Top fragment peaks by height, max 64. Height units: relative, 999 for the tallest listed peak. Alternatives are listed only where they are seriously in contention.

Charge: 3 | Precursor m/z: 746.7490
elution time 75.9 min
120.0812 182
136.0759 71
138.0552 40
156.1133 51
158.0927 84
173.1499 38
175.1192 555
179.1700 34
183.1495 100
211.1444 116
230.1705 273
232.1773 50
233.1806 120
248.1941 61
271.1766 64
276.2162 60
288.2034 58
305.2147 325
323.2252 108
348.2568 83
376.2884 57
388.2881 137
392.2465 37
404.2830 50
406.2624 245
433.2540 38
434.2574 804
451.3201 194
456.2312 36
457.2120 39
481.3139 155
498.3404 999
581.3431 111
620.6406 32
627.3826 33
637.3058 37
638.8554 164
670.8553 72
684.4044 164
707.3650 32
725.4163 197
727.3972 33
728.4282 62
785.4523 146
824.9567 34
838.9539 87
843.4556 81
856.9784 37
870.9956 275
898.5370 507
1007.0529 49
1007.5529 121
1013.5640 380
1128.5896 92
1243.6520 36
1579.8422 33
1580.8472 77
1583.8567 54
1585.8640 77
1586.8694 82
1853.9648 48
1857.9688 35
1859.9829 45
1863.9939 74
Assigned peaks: y1 = 175.1192, y2 = 288.2034, y4 = 498.3404, y5 = 627.3826, y6 = 684.4044, y7 = 785.4523, y8 = 898.5370, y9 = 1013.5640, y10 = 1128.5896, b1 = 434.2574, b6++ = 670.8553, b7++ = 727.3972, y1-NH3 = 158.0927, y2-NH3 = 271.1766, y4-NH3 = 481.3139, a1 = 406.2624, prec-CH4SO+++ = 725.4163, internal-PL-CO = 183.1495, internal-PL = 211.1444, tag ion = 305.2147
Peptide matches: {"[TMTpro]-EPM[Oxidation]K[TMTpro]DDITGEPLIR": 0.99}
Mods: a TMTpro tag on the N-terminus, oxidation on M3 and a TMTpro tag on K4
Mass error: +1.3 ppm
Backbone bonds with an ion: 10 of 13
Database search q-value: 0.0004
Protein match: Adenylate kinase 2, mitochondrial (Ak2, Q9WTP6)
Protein positions: 161-174
Species: Mus musculus
Residues whose order the peaks leave open: P2-K4, P11-L12

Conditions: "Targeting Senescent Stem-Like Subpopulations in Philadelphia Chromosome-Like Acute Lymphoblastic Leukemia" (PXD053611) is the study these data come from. Sample: Mus musculus. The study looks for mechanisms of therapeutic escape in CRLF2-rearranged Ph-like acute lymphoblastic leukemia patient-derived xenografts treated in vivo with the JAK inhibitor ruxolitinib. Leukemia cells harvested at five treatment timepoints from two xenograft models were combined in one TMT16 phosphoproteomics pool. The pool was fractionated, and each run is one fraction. Experimental condition: run type: fraction series; material: leukemia cells from xenograft; health: CRLF2-rearranged Ph-like B-cell acute lymphoblastic leukemia; treatment: ruxolitinib in vivo; extract: TiO2 phosphopeptide enrichment; mixed channels: ruxolitinib 0, 3, 7, 28, 56 days in two xenograft models; fraction: 17. The protease used was trypsin. Spectra were recorded on Q Exactive HF using HCD fragmentation.